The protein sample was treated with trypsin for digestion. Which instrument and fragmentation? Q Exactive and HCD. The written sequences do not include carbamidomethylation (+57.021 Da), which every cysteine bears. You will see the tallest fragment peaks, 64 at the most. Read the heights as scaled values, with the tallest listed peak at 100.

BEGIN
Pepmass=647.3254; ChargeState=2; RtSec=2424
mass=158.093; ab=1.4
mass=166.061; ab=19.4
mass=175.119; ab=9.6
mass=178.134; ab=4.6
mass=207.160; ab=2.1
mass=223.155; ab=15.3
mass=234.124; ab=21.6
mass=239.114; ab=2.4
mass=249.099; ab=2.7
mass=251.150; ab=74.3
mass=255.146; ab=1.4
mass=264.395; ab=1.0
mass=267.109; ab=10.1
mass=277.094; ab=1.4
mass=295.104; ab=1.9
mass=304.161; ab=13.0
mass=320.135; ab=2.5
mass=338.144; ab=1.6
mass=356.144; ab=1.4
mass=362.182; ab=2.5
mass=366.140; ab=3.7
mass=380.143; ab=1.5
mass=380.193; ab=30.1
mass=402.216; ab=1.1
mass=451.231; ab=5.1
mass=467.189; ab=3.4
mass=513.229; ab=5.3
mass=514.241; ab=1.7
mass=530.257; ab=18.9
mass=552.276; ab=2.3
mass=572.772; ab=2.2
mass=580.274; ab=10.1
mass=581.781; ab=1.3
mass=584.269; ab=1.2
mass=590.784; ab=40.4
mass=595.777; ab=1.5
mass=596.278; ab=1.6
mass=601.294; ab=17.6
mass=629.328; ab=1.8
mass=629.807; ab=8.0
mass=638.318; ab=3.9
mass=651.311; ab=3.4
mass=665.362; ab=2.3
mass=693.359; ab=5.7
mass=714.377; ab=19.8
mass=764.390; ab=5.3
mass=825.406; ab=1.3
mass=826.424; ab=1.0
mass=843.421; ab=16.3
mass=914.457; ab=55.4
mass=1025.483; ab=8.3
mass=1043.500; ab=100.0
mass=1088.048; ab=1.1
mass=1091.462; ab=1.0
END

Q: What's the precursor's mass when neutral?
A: The value is 1292.636 Da, the product of (m/z − 1.00728) and 2.

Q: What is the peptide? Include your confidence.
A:
* LHEAELAPEER	0.99

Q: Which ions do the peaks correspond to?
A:
y1-NH3: 158.093
y1: 175.119
a2: 223.155
internal HE-CO: 239.114
internal HE-H2O: 249.099
b2: 251.150
internal HE: 267.109
y2: 304.161
internal HEA-H2O: 320.135
internal HEA: 338.144
internal PEE: 356.144
b3-H2O: 362.182
b3: 380.193
b4: 451.231
internal HEAE: 467.189
y4-NH3: 513.229
y4: 530.257
a5: 552.276
b5: 580.274
y10-H2O^2+: 581.781
y5-NH3: 584.269
y10^2+: 590.784
y5: 601.294
precursor-H2O^2+: 638.318
a6: 665.362
b6: 693.359
y6: 714.377
b7: 764.390
y7-H2O: 825.406
y7: 843.421
y8: 914.457
y9-H2O: 1025.483
y9: 1043.500

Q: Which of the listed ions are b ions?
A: b2, b3, b4, b5, b6 and b7.

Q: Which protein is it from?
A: Ribosome hibernation promoting factor (hpf, O67537), residues 144 to 154.

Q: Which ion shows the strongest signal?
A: m/z 1043.500: y9, the last 9 residues (EAELAPEER), charge 1+.

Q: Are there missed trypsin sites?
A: It has none.